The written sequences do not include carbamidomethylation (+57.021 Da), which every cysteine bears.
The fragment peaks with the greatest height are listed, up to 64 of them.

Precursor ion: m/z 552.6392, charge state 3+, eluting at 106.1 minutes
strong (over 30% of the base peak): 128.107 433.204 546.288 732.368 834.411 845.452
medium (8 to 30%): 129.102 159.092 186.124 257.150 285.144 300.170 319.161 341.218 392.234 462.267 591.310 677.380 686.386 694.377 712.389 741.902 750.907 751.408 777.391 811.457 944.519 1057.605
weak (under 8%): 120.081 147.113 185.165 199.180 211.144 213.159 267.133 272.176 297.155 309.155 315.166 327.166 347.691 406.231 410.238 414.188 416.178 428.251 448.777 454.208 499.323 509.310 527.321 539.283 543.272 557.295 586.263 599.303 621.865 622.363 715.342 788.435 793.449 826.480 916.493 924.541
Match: (ac)-IEEGKLVIWINGDK (70%) or something else (30%)
Labelled peaks: 147.11 -> y1; 319.16 -> y3; 433.20 -> y4; 546.29 -> y5; 732.37 -> y6; 845.45 -> y7; 944.52 -> y8; 1057.61 -> y9; 621.87 -> y11(2+); 686.39 -> y12(2+); 750.91 -> y13(2+); 285.14 -> b2; 414.19 -> b3; 599.30 -> b5; 712.39 -> b6; 811.46 -> b7; 406.23 -> b7(2+); 924.54 -> b8; 129.10 -> y1-H2O; 416.18 -> y4-NH3; 715.34 -> y6-NH3; 677.38 -> y12-H2O(2+); 741.90 -> y13-H2O(2+); 267.13 -> b2-H2O; 694.38 -> b6-H2O; 347.69 -> b6-H2O(2+); 793.45 -> b7-H2O; 128.11 -> a1; 257.15 -> a2; 185.17 -> int LV-CO; 186.12 -> int GK; 213.16 -> int LV; 272.18 -> int IW-CO; 297.16 -> int EGK-H2O; 300.17 -> int IW; 315.17 -> int EGK; 428.25 -> int EGKL; 159.09 -> imm. W; 622.36 -> y11(2+) isotope; 751.41 -> y13(2+) isotope

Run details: The sample derives from Homo sapiens. Experimental condition: material: recombinant DNMT3A1 (1-427) in complex with H3Kc36me2 nucleosomes; treatment: EDC/sulfo-NHS cross-linking; extract: gel bands above DNMT3A1 1-427, tryptic digest. The sample was digested using trypsin. The mass spectrometer used for acquisition was Orbitrap Fusion Lumos.